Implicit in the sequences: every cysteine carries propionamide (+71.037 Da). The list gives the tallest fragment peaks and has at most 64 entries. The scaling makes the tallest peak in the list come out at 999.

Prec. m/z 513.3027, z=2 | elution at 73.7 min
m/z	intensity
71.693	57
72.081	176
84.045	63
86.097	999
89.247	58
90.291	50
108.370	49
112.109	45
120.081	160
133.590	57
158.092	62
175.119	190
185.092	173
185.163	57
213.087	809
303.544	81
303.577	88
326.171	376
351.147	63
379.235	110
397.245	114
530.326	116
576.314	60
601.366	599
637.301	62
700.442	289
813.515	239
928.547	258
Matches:
#1 PDLVAELLR (very high)
Monoisotopic mass: 1024.5917 Da
Precursor mass error: -0.8 ppm
Explained intensity: 74%
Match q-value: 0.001
Organism: Bos taurus
What each peak is:
71.693	57	?
72.081	176	immonium V
84.045	63	immonium E-H2O
86.097	999	immonium L/I
89.247	58	?
90.291	50	?
108.370	49	?
112.109	45	?
120.081	160	?
133.590	57	?
158.092	62	y1-NH3
175.119	190	y1
185.092	173	a2
185.163	57	?
213.087	809	b2
303.544	81	?
303.577	88	?
326.171	376	b3
351.147	63	?
379.235	110	?
397.245	114	?
530.326	116	y4
576.314	60	?
601.366	599	y5
637.301	62	?
700.442	289	?
813.515	239	y7
928.547	258	y8

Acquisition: Taxonomy: Bos taurus. Experimental condition: strain: German Holstein; material: kidney cortex and medulla; medium: total mixed ration, 15% crude protein. Digestion enzyme: trypsin. Measurements were performed with Q Exactive HF as the instrument.